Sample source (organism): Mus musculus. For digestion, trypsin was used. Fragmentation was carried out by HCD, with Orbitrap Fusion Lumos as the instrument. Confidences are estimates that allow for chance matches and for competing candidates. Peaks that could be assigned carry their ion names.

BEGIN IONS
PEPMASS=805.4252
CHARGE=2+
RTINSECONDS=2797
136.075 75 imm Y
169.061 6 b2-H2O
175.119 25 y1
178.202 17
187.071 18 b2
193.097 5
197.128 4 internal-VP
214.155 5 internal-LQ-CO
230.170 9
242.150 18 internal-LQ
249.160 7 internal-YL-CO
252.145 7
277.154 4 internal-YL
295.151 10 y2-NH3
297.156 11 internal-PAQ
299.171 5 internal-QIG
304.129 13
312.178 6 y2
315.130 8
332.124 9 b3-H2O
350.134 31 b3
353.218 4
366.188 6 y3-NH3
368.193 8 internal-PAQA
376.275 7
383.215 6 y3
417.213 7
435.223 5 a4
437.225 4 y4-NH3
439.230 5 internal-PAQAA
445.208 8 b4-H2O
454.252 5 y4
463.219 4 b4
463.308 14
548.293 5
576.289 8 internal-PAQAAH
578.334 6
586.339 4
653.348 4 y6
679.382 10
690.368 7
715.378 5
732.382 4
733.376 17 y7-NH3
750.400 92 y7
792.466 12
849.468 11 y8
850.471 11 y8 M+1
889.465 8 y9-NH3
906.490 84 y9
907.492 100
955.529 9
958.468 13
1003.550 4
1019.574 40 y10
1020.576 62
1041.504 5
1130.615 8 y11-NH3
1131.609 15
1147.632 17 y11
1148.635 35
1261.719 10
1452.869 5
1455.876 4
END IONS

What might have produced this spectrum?
EGYLQIGVPAQAAHR
Probability: 0.99

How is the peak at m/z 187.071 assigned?
The peak at m/z 187.071 comes from b2, that is, the first 2 residues (EG), charge 1+.

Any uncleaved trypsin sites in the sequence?
Count: 0.

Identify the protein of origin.
Liver carboxylesterase 1 (Ces1, Q8VCC2), residues 522 to 536.

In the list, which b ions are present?
b2, b3 and b4.